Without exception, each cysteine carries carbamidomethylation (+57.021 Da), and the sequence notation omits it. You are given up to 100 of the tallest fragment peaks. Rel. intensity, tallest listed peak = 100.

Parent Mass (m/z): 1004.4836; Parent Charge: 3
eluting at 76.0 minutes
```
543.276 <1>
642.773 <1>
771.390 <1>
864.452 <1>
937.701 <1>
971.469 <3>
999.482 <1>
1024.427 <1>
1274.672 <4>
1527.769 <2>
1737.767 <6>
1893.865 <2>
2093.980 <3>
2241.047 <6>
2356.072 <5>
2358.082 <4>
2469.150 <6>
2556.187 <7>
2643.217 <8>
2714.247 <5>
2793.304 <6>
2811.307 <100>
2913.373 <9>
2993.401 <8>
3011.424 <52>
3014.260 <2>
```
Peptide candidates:
#1 VTPASSLDFSLRPLNEPYSSCLCANGR, probability 90%
Formula: C128H203N37O43S2
Theoretical neutral mass: 3010.4277 Da
Explained intensity: 88%
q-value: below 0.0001
Measured neutral mass: 3010.429 Da
Order not shown by the fragments: V1-T2, S10-L11, P13-E16, P17-Y18, S19-R27
Peaks accounted for: b6 = 543.276, y11^2 = 642.773, b8 = 771.390, b16^2 = 864.452, y9 = 1024.427, b12 = 1274.672, y15 = 1737.767, y16 = 1893.865, y18 = 2093.980, y19 = 2241.047, y20 = 2356.072, y21 = 2469.150, y22 = 2556.187, y23 = 2643.217, y24 = 2714.247, y25-H2O = 2793.304, y25 = 2811.307, prec = 3011.424

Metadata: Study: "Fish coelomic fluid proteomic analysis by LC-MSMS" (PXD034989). enzyme=trypsin. Spectra were acquired on timsTOF Pro.